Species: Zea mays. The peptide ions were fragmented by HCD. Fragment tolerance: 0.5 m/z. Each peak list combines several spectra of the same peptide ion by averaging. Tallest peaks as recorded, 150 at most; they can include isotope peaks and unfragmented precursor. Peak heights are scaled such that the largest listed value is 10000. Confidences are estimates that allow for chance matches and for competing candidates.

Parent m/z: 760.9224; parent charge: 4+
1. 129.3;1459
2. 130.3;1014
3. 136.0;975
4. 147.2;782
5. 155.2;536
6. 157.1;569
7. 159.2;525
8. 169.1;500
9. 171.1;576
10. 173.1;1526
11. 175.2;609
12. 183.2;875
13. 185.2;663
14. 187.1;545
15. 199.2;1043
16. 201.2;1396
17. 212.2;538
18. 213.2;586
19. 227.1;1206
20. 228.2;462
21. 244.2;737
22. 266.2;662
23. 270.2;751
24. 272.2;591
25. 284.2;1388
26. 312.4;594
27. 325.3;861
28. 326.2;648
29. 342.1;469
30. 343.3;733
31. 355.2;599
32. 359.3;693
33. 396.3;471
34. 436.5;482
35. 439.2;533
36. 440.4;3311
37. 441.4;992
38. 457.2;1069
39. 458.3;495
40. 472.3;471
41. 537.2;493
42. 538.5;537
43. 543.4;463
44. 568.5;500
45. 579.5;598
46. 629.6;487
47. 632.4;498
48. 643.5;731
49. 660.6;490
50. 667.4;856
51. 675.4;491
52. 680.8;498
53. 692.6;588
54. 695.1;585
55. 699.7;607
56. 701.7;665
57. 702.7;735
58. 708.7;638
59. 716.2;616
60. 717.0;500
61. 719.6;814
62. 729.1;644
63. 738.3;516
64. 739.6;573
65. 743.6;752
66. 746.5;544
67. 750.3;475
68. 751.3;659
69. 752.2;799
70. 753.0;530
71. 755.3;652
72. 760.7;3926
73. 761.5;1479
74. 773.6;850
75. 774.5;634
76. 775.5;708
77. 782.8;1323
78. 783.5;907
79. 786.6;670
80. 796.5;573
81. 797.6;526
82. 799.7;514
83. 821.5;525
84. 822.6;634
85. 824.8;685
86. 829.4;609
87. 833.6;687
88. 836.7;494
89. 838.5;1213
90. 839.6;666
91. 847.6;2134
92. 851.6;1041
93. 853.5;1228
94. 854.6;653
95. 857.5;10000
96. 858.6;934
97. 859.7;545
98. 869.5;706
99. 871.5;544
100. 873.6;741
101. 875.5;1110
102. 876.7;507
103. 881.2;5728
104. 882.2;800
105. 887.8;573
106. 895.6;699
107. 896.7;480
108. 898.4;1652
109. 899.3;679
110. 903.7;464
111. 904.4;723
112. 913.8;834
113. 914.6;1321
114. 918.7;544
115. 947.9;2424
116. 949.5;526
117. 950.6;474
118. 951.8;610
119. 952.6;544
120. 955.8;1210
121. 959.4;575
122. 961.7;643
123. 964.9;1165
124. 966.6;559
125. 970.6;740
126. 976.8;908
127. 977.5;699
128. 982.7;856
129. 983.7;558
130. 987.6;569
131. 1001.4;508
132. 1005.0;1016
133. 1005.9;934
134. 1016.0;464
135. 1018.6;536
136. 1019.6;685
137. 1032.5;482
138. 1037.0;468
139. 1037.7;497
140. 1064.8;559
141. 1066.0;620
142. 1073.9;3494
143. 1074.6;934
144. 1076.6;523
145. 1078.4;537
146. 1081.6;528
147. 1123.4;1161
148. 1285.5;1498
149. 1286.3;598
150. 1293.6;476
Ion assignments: 147.2 [y1] | 343.3 [y3] | 440.4 [y4] | 568.5 [y5] | 667.4 [y6] | 982.7 [y9] | 898.4 [y16 2+] | 955.8 [y17 2+] | 1005.0 [y18 2+] | 1285.5 [y23 2+] | 857.5 [y23 3+] | 881.2 [y24 3+] | 947.9 [y26 3+] | 976.8 [y27 3+] | 201.2 [b2] | 472.3 [b5] | 1032.5 [b10] | 183.2 [b2-H2O] | 284.2 [b3-H2O] | 173.1 [a2] | 1073.9 [y19 2+ or b20 2+] | 1123.4 [y20 2+ or b21 2+] | 441.4 [y4 M+1] | 983.7 [y9 M+1]
Peptide matches:
* ISTVAPNLVHVDEREPSTISVEVKPPVK | 99%
Formula: C135H226N36O43 | Intensity explained: 33% | Bonds covered: 13 of 27 | Order not shown by the fragments: T3-V4, P6-H10, E13-I19, S20-E22, P26-V27